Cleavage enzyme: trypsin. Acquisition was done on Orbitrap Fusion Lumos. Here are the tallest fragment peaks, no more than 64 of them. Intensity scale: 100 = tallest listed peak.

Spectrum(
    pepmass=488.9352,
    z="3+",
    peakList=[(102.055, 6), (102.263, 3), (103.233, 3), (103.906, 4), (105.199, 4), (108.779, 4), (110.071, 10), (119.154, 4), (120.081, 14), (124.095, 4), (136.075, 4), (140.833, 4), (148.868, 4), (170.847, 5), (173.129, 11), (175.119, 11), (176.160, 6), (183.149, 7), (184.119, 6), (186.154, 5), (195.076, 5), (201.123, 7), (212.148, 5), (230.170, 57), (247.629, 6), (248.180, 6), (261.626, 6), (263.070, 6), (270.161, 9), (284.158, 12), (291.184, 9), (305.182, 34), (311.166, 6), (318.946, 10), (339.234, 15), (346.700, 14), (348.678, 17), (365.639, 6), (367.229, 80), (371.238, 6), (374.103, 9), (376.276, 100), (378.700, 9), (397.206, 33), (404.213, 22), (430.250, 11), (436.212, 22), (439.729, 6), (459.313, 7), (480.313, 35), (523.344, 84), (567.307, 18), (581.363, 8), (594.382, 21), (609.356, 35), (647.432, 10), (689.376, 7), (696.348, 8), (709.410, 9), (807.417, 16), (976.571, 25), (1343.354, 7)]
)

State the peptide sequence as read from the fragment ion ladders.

For the precursor at m/z 488.9352 in charge state 3+, the neutral mass is 1463.784 Da.

Starting from water plus a proton (19.018), the y series reads from the C-terminus:
y1 376.276: +357.258 = K(+229.16)
y2 523.344: +147.068 = F
y3 594.382: +71.038 = A
y4 709.410: +115.028 = D
Last y ion to whole peptide (MH+): 755.38 = residues left unassigned

For the b series, read from the N-terminus and start from a proton (1.007):
b1 367.229: +366.222 = H with the terminal +229.16
b2 480.313: +113.084 = L/I
b3 609.356: +129.043 = E

Joining the ladders at b 609.356 and y 709.410: 147.03 = M(+15.99)

Answer: the peptide is [TMT6plex]-HLEM[Oxidation]DAFK[TMT6plex], with calculated mass 1463.785 Da. The masses do not tell L from I, so that choice is not read from the ladders.

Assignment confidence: confident, 99%
Explained peaks:
- 376.276: y1
- 523.344: y2
- 594.382: y3
- 709.410: y4
- 367.229: b1
- 184.119: b1++
- 480.313: b2
- 609.356: b3
- 305.182: b3++
- 378.700: b4++
- 436.212: b5++
- 807.417: b5-CH4SO
- 339.234: a1
- 581.363: a3
- 263.070: internal M[Oxidation]D
- 102.055: imm(E)
- 110.071: imm(H)
- 120.081: imm(F)
- 230.170: intact tag